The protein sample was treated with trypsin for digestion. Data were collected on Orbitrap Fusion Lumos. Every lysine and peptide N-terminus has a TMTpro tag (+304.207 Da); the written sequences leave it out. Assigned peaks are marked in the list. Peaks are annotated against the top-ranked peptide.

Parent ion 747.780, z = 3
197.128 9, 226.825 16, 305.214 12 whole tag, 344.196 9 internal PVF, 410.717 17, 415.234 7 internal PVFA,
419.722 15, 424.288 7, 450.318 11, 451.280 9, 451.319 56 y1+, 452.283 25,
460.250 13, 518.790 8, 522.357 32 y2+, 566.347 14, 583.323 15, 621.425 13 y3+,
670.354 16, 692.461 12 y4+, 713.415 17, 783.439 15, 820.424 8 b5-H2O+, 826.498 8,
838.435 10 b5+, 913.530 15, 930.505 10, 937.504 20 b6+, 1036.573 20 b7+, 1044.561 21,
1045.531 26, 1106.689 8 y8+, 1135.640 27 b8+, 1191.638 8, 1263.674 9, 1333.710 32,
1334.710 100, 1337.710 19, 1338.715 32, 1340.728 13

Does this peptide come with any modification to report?
Nope.

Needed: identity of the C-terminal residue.
K, that is, lysine.

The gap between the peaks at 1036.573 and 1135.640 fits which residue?
Peak-to-peak difference 99.067; matches valine (V), residue mass 99.068.

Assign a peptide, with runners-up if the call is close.
1) QFGNSVVVPVFAAVAK (0.98)

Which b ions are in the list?
b5, b6, b7 and b8.